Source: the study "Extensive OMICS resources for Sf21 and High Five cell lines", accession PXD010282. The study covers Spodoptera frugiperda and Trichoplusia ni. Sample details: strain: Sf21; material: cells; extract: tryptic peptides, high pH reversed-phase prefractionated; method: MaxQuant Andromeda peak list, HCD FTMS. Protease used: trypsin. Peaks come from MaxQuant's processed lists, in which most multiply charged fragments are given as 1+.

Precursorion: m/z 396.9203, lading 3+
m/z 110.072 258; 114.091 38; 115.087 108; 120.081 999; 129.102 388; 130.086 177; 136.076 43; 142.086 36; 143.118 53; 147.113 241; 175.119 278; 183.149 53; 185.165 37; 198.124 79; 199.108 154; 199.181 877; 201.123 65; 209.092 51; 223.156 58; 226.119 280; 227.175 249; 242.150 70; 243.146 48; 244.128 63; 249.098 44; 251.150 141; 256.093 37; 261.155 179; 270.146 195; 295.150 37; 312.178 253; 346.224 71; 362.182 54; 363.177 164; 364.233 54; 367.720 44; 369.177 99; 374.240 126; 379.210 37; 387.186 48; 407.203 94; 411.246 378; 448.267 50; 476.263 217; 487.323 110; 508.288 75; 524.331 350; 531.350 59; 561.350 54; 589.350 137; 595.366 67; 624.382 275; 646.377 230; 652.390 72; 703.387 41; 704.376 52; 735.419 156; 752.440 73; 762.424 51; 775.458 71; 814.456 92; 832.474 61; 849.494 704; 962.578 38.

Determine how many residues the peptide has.
Length: 10 residues.

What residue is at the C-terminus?
The residue is lysine (K).

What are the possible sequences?
LLLPQHLLNK, 0.99

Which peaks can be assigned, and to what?
147.113 -> y(1), 261.155 -> y(2), 374.240 -> y(3), 487.323 -> y(4), 624.382 -> y(5), 752.440 -> y(6), 849.494 -> y(7), 962.578 -> y(8), 227.175 -> b(2), 129.102 -> y(1)-H2O, 130.086 -> y(1)-NH3, 243.146 -> y(2)-H2O, 244.128 -> y(2)-NH3, 735.419 -> y(6)-NH3, 832.474 -> y(7)-NH3, 199.181 -> a(2), 363.177 -> internal PQH, 364.233 -> internal HLL, 379.210 -> internal QHL, 476.263 -> internal LPQH, 589.350 -> internal PQHLL, 703.387 -> internal PQHLLN, 110.072 -> imm(H)